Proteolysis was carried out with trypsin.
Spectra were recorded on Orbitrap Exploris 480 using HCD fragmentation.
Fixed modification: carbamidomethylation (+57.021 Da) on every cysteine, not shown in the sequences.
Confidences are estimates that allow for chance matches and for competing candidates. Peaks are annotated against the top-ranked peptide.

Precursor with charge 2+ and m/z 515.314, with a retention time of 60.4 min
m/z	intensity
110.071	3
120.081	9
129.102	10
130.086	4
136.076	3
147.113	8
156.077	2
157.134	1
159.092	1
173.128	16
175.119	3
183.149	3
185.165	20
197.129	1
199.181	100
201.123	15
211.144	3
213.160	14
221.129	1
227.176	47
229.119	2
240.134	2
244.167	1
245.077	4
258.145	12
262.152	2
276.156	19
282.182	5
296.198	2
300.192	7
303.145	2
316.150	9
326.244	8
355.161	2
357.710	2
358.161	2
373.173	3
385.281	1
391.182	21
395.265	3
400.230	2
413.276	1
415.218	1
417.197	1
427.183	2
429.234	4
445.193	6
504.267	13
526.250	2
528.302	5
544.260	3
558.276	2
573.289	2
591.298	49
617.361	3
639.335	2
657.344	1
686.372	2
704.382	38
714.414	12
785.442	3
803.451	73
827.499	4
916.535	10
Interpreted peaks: 129.102 -> y1-H2O, 130.086 -> y1-NH3, 147.113 -> y1, 173.128 -> internal IS-CO, 185.165 -> internal IV-CO, 199.181 -> a2, 201.123 -> internal IS, 213.160 -> internal IV, 227.176 -> b2, 229.119 -> internal LD, 245.077 -> internal DE, 258.145 -> y2-H2O, 276.156 -> y2, 282.182 -> internal VIS-H2O, 300.192 -> internal VIS, 316.150 -> internal SLD, 326.244 -> b3, 358.161 -> internal LDE, 373.173 -> y3-H2O, 391.182 -> y3, 413.276 -> internal IVIS, 429.234 -> internal ISLD, 445.193 -> internal SLDE, 504.267 -> y4, 573.289 -> y5-H2O, 591.298 -> y5, 686.372 -> y6-H2O, 704.382 -> y6, 785.442 -> y7-H2O, 803.451 -> y7, 916.535 -> y8
Putative IDs:
1) IIVISLDEK | 99%
Elemental formula: C47H84N10O15
Intensity explained: 86%
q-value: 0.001
Precursor neutral mass: 1028.613 Da